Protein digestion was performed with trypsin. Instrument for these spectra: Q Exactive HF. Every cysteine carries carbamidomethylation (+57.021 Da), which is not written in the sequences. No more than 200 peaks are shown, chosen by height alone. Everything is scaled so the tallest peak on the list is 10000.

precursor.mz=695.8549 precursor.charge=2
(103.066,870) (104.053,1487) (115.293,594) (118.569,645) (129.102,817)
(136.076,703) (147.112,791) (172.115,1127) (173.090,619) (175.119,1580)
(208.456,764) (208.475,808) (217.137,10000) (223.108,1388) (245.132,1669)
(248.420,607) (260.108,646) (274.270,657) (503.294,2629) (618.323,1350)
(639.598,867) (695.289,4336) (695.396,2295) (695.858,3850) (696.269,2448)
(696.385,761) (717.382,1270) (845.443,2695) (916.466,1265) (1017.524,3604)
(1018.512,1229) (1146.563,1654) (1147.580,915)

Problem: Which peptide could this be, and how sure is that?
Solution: MIETAQVDERAK
Assignment confidence: 99%
Lower-ranked matches: none

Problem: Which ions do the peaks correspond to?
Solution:
y1: 147.112
y4: 503.294
y5: 618.323
y6: 717.382
y7: 845.443
y8: 916.466
y9: 1017.524
y10: 1146.563
b2: 245.132
y1-H2O: 129.102
a2: 217.137
internal-TA: 173.090
immonium M: 104.053

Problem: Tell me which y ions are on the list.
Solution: y1, y4, y5, y6, y7, y8, y9 and y10.